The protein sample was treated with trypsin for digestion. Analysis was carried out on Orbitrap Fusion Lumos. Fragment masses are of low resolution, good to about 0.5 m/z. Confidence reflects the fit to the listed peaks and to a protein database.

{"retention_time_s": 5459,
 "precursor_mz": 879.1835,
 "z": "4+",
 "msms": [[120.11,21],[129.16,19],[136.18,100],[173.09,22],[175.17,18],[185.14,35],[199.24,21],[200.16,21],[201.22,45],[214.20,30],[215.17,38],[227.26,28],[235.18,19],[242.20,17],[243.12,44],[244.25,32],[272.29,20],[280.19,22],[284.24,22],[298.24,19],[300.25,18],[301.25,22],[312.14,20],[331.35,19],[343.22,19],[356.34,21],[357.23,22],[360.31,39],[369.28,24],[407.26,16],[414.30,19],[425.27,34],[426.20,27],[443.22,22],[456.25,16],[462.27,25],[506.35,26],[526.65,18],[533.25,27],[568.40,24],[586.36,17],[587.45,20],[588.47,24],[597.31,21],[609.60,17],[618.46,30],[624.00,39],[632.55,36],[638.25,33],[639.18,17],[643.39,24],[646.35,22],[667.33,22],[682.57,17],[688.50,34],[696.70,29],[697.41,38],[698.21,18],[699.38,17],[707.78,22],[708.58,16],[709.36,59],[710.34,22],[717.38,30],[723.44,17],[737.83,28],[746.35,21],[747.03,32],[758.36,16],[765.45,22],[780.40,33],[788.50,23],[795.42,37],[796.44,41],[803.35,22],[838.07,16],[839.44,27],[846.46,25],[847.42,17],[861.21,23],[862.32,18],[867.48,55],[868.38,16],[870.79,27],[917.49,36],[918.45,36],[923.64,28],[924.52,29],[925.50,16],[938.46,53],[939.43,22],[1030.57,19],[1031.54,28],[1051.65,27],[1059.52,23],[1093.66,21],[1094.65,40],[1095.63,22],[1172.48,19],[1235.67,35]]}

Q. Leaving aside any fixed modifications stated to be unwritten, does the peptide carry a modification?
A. Modifications to report: none.

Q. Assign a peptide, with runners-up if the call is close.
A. {"VNSMYQTALPHVYAVGDVIGYPSLASAAYDQGR": "99%"}

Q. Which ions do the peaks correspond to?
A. 175.17 y1; 360.31 y3; 638.25 y5; 709.36 y6; 780.40 y7; 867.48 y8; 938.46 y9; 1051.65 y10; 1235.67 y12; 618.46 y12++; 214.20 b2; 301.25 b3; 723.44 b6; 788.50 b14++; 838.07 b15++; 215.17 y2-NH3; 343.22 y3-NH3; 136.18 Y immonium; 639.18 y5 iso1; 710.34 y6 iso1; 868.38 y8 iso1; 939.43 y9 iso1

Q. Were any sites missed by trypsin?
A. Missed sites: 0.

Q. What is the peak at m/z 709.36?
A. The peak at m/z 709.36 is the ion y6, which here means the last 6 residues (AYDQGR), charge 1+.

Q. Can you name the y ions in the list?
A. y1, y3, y5, y6, y7, y8, y9, y10 and y12.

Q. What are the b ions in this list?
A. b2, b3, b6, b14 and b15.